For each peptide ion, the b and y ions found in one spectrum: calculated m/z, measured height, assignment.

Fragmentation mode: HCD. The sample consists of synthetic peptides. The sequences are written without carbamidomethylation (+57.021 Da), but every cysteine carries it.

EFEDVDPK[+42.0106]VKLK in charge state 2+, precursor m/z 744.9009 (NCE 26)
(147.113,12)(y1) (260.197,6)(y2) (277.118,15)(b2) (377.763,10)(y6(2+))
(388.292,18)(y3) (406.161,5)(b3) (484.811,5)(y8(2+)) (487.360,3)(y4)
(521.188,6)(b4) (542.324,5)(y9(2+)) (606.845,26)(y10(2+)) (620.256,3)(b5)
(680.380,16)(y11(2+)) (735.283,16)(b6) (754.519,100)(y6) (869.545,49)(y7)
(968.614,17)(y8) (1083.641,28)(y9) (1101.510,5)(b9) (1212.683,29)(y10)
(1342.689,4)(b11)

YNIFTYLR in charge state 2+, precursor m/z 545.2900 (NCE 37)
(175.119,32)(y1) (278.114,88)(b2) (288.203,7)(y2) (391.198,4)(b3)
(451.266,15)(y3) (552.314,65)(y4) (699.382,100)(y5) (812.466,55)(y6)
(926.509,22)(y7)

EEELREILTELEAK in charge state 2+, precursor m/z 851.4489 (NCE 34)
(147.113,41)(y1) (218.150,78)(y2) (259.092,5)(b2) (347.193,19)(y3)
(388.135,5)(b3) (450.227,4)(b7(2+)) (460.277,19)(y4) (506.769,5)(b8(2+))
(557.293,6)(b9(2+)) (589.319,6)(y5) (621.814,7)(b10(2+)) (657.320,7)(b5)
(657.885,9)(y11(2+)) (678.356,1)(b11(2+)) (690.367,8)(y6) (722.406,7)(y12(2+))
(786.363,11)(b6) (786.928,5)(y13(2+)) (803.451,6)(y7) (899.447,18)(b7)
(916.535,4)(y8) (1012.531,27)(b8) (1045.578,4)(y9) (1113.579,19)(b9)
(1201.679,1)(y10) (1242.621,100)(b10) (1355.705,27)(b11) (1443.805,1)(y12)
(1484.748,57)(b12) (1555.785,16)(b13)

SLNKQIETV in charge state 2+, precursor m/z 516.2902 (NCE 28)
(118.086,32)(y1) (201.123,47)(b2) (219.134,100)(y2) (315.166,6)(b3)
(342.706,2)(b6(2+)) (348.177,5)(y3) (407.227,12)(b7(2+)) (443.261,13)(b4)
(457.751,13)(b8(2+)) (472.774,1)(y8(2+)) (571.320,31)(b5) (589.319,3)(y5)
(684.404,40)(b6) (717.414,9)(y6) (813.446,79)(b7) (831.457,53)(y7)
(914.494,16)(b8)

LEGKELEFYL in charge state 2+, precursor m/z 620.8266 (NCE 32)
(132.102,63)(y1) (243.134,35)(b2) (295.165,67)(y2) (428.250,11)(b4)
(557.293,29)(b5) (670.377,12)(b6) (799.420,61)(b7) (946.488,100)(b8)
(998.519,27)(y8) (1109.551,27)(b9) (1127.562,12)(y9)

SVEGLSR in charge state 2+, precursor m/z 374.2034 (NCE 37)
(175.119,43)(y1) (187.108,25)(b2) (262.151,25)(y2) (375.235,7)(y3)
(432.257,67)(y4) (561.299,100)(y5) (660.367,1)(y6)

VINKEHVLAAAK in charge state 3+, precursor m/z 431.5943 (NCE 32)
(147.113,58)(y1) (213.160,32)(b2) (218.150,43)(y2) (289.187,27)(y3)
(327.203,7)(b3) (355.221,15)(y7(2+)) (360.224,45)(y4) (361.203,23)(b6(2+))
(410.737,14)(b7(2+)) (419.743,3)(y8(2+)) (455.298,3)(b4) (467.279,8)(b8(2+))
(473.308,63)(y5) (483.790,36)(y9(2+)) (502.798,6)(b9(2+)) (538.317,2)(b10(2+))
(540.812,100)(y10(2+)) (572.377,37)(y6) (584.340,5)(b5) (597.354,53)(y11(2+))
(709.436,57)(y7) (721.399,39)(b6) (820.468,17)(b7) (838.478,49)(y8)
(966.573,9)(y9) (1075.626,2)(b10) (1080.616,2)(y10)

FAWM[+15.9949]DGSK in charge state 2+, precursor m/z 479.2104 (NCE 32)
(147.113,6)(y1) (219.113,28)(b2) (234.145,5)(y2) (291.166,32)(y3)
(370.158,12)(y6(2+)) (405.192,2)(b3) (405.676,4)(y7(2+)) (406.193,31)(y4)
(553.229,47)(y5) (739.308,100)(y6) (810.345,55)(y7)

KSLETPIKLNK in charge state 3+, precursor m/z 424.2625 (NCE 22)
(356.739,12)(y6(2+)) (407.263,24)(y7(2+)) (458.261,12)(b4) (502.335,12)(y4)
(528.327,18)(y9(2+)) (559.309,6)(b5) (562.837,12)(b10(2+)) (571.843,100)(y10(2+))
(712.472,12)(y6)

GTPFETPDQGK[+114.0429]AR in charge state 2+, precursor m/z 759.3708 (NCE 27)
(159.076,1)(b2) (175.119,2)(y1) (246.156,2)(y2) (256.129,1)(b3)
(403.198,2)(b4) (443.230,3)(y7(2+)) (493.754,4)(y8(2+)) (532.240,5)(b5)
(545.315,6)(y4) (558.276,2)(y9(2+)) (631.810,3)(y10(2+)) (633.288,5)(b6)
(672.315,1)(b12(2+)) (673.374,11)(y5) (680.336,100)(y11(2+)) (730.860,2)(y12(2+))
(788.401,3)(y6) (885.454,78)(y7) (986.501,37)(y8) (1115.544,22)(y9)
(1262.612,9)(y10) (1359.665,4)(y11)